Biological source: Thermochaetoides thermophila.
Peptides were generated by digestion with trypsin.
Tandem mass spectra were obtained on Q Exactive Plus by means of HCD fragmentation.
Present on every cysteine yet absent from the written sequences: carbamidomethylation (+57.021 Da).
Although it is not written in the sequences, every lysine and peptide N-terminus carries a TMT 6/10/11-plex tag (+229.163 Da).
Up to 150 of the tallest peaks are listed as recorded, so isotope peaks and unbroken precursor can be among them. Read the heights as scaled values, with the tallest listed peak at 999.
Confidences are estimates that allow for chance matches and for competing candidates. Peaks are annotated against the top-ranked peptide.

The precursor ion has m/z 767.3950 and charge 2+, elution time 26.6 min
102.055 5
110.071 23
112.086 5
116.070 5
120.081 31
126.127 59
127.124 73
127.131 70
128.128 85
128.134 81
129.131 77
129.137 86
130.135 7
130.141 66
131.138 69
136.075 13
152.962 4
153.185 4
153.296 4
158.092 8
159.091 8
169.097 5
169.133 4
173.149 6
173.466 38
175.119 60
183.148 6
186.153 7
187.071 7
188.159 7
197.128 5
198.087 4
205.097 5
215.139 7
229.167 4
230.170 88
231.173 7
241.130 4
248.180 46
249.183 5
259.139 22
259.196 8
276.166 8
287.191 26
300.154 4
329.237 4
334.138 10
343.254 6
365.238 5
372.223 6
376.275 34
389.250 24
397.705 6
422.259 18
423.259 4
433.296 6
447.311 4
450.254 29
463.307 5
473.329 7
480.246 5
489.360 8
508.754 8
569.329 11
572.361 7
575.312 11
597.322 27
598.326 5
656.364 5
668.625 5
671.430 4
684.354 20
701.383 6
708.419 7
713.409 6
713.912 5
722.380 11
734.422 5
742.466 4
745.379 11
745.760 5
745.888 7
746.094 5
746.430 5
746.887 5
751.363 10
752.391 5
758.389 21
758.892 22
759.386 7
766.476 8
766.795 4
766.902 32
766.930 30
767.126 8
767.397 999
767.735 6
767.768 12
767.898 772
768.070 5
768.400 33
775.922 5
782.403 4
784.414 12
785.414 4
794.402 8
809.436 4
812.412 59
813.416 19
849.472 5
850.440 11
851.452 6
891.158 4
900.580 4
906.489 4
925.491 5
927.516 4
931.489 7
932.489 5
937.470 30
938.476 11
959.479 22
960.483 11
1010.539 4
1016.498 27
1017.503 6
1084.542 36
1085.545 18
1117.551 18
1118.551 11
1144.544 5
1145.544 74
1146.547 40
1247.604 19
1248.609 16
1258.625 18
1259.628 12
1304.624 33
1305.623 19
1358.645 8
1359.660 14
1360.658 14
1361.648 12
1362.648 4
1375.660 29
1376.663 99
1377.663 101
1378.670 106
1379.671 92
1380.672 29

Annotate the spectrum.
mz,ion
175.119,y1
276.166,y2
389.250,y3
575.312,y5
722.380,y6
850.440,y7
937.470,y8
1084.542,y9
1247.604,y10
287.191,b1
450.254,b2
597.322,b3
684.354,b4
812.412,b5
959.479,b6
1016.498,b7
1145.544,b8
1258.625,b9
158.092,y1-17
259.139,y2-17
372.223,y3-17
794.402,b5-18
259.196,a1
422.259,a2
569.329,a3
784.414,a5
931.489,a6
1117.551,a8
758.389,precursor-18^2
767.397,precursor^2
187.071,GE internal
197.128,IT-18 internal
205.097,FG internal
215.139,IT internal
300.154,GEI internal
334.138,FGE internal
102.055,immonium E
112.086,immonium R-17
120.081,immonium F
136.075,immonium Y
230.170,whole tag
126.127,reporter
127.124,reporter
127.131,reporter
128.128,reporter
128.134,reporter
129.131,reporter
129.137,reporter
130.135,reporter
130.141,reporter
131.138,reporter
231.173,whole tag isotope
423.259,a2 isotope
598.326,b3 isotope
758.892,precursor-18^2 isotope
759.386,precursor-18^2 2nd isotope
767.898,precursor^2 isotope
768.400,precursor^2 2nd isotope
785.414,a5 isotope
813.416,b5 isotope
932.489,a6 isotope
938.476,y8 isotope
960.483,b6 isotope
1017.503,b7 isotope
1085.545,y9 isotope
1118.551,a8 isotope
1146.547,b8 isotope
1248.609,y10 isotope
1259.628,b9 isotope

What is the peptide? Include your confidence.
GYFSQFGEITR, probability 99%